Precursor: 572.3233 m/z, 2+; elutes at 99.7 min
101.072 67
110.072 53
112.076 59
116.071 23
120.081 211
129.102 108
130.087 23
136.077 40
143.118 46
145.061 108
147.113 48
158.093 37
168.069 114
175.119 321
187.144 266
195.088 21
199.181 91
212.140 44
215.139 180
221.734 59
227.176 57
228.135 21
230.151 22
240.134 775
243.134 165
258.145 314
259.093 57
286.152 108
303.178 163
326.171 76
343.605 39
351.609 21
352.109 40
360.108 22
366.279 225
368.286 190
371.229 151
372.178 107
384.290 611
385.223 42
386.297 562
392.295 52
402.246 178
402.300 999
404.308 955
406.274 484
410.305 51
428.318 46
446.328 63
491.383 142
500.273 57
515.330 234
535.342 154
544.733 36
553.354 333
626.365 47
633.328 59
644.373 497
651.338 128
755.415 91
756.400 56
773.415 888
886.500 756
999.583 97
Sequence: [Carbamyl]-TILEELVQR
Confidence: 0.99
Modifications: carbamylation on the N-terminus | Calculated monoisotopic mass: 1142.6295 Da
Marked peaks: 101.072 (imm Q); 145.061 (b1); 158.093 (y1-NH3); 175.119 (y1); 199.181 (internal IL-CO); 215.139 (internal LE-CO); 227.176 (internal IL); 228.135 (internal VQ); 230.151 (a2); 240.134 (b2-H2O); 243.134 (internal LE); 258.145 (b2); 259.093 (internal EE); 286.152 (y2-NH3); 303.178 (y2); 371.229 (b3); 372.178 (internal LEE); 385.223 (y3-NH3); 402.246 (y3); 500.273 (b4); 515.330 (y4); 626.365 (y5-H2O); 644.373 (y5); 773.415 (y6); 886.500 (y7); 999.583 (y8)

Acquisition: The sample is from Homo sapiens. Sample details: material: liver tissue; method: LC-MS/MS, Q Exactive HF. Enzyme: trypsin. Dissociation method: HCD.